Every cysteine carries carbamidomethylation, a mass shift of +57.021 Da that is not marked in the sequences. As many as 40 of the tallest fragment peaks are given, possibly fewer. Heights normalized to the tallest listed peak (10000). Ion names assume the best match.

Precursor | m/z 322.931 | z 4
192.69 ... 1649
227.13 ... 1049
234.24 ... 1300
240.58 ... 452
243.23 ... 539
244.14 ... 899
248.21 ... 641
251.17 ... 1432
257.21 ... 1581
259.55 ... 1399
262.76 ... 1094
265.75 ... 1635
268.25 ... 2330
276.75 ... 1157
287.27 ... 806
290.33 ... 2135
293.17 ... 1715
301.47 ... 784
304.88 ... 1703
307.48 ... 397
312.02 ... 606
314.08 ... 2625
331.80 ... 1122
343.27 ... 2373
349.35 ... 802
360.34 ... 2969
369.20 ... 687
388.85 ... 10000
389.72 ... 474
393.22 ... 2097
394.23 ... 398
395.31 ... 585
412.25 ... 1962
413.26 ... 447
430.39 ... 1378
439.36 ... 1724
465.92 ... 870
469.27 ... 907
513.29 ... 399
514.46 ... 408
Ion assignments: 388.85 y7²⁺, 360.34 y6²⁺, 314.08 b7²⁺, 412.25 b4, 439.36 y8²⁺, 257.21 b5²⁺, 227.13 b2-NH3, 244.14 b2, 369.20 y3, 413.26 b4 M+1, 513.29 b5
Shortlist:
  SRPATGGHRPPR | 99%
Modifications: none
Calculated mass: 1287.6908 Da
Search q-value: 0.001
Source protein: Serine/threonine-protein kinase PknA (pknA, P9WI83)
Organism: Mycobacterium tuberculosis
Order not shown by the fragments: S1-R2, P3-A4, H8-R9, P10-R12

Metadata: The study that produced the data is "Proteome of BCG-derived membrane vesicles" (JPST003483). The biological material was derived from Mycobacterium tuberculosis variant bovis BCG. Enzyme: trypsin. Instrument for these spectra: LTQ Orbitrap Velos Pro. The fragment scans are low resolution (about ±0.5 m/z).